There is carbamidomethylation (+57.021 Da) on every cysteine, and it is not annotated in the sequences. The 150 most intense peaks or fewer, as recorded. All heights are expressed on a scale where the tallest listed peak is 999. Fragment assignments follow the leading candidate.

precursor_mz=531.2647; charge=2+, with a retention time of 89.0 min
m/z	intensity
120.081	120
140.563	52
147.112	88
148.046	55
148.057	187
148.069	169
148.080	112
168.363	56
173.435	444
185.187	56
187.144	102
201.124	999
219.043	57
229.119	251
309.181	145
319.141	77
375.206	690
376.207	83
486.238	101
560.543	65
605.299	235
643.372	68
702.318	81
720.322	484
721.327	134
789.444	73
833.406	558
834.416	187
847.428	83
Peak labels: 147.112 -> y_1 +K | 375.206 -> y_3 +PM | 605.299 -> y_5 +TE | 720.322 -> y_6 +D | 833.406 -> y_7 +L | 229.119 -> b_2 +DL | 486.238 -> y_4-H2O | 702.318 -> y_6-H2O | 201.124 -> a_2 | 376.207 -> y_3 isotope | 721.327 -> y_6 isotope | 834.416 -> y_7 isotope
Call: DLLDTEPMK
How sure: 0.99
Modified residues: none
Backbone bonds with an ion: 5 of 8
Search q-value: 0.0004
Protein: Serine/threonine-protein kinase 31 (Stk31, Q99MW1)
Protein positions: 730-738
Protein's organism: Mus musculus
Measured neutral mass: 1060.515 Da
Order not shown by the fragments: D1-L2, T5-E6, P7-M8

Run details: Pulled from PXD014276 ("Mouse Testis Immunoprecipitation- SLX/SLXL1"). The specimen is from Mus musculus. Experimental condition: material: testis lysate; treatment: SLX/SLXL1 antibody immunoprecipitation. Proteins were proteolysed with trypsin. Fragmented by HCD.